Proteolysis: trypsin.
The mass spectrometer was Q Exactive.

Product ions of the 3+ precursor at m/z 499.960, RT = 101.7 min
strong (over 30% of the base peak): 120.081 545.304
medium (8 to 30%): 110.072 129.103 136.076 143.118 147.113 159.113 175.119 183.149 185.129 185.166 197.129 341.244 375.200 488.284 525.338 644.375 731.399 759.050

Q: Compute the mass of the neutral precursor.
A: The neutral mass is 1496.858 Da, from (m/z − 1.00728) × 3.

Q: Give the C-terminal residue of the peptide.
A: Arginine, written R.

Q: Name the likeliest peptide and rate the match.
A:
* QLAIVLESVGLAER (firm)

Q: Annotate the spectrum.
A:
175.119  y1+
185.129  int. LA
375.200  y3+
488.284  y4+
525.338  b5+
545.304  y5+
644.375  y6+
731.399  y7+

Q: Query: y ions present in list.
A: y1, y3, y4, y5, y6 and y7.

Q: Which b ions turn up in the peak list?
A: b5.

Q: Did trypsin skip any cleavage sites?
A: Count: 0.

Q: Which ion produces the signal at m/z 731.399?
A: m/z: 731.399 | Ion: y7+ | Description: the last 7 residues (SVGLAER), charge 1+